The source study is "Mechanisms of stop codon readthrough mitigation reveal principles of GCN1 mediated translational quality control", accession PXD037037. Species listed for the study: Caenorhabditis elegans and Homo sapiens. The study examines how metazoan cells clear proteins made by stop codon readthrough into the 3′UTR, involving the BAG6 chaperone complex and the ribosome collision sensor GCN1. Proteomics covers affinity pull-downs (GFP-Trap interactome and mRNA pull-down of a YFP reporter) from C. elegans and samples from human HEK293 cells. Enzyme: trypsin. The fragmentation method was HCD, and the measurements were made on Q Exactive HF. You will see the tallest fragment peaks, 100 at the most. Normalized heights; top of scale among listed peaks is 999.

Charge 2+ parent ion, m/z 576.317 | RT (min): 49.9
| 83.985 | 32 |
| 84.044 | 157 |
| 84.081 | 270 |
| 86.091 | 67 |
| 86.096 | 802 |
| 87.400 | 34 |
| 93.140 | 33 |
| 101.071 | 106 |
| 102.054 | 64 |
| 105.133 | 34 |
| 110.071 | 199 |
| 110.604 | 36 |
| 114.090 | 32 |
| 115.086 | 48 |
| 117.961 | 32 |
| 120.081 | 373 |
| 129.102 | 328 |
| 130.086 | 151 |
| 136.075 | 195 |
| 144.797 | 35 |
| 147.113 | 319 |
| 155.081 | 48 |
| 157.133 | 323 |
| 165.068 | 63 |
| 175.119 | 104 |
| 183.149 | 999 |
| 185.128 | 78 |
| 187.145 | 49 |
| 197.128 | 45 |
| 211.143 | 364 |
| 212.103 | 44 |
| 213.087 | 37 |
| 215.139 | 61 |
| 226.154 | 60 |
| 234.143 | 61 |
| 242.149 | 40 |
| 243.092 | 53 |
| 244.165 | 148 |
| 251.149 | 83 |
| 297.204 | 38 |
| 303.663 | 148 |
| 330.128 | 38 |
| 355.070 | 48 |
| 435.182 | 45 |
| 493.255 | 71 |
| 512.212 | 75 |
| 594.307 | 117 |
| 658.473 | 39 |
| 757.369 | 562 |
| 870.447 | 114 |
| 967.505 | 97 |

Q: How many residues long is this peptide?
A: Length: 11 residues.

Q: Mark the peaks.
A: imm. K-NH3 at 84.081, imm. L/I at 86.096, y1-H2O at 129.102, y1-NH3 at 130.086, imm. Y at 136.075, y1 at 147.113, a2 at 157.133, b2 at 185.128, y2 at 234.143, y5 at 493.255, y6 at 594.307, y7 at 757.369, y8 at 870.447, y9 at 967.505

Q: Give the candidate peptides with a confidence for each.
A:
1) ALPIYTTSASK (confidence 0.99)

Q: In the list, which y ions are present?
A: y1, y2, y5, y6, y7, y8 and y9.

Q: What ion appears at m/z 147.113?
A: m/z 147.113 corresponds to y1, i.e. the last residue (K), charge 1+.

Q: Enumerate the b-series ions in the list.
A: b2.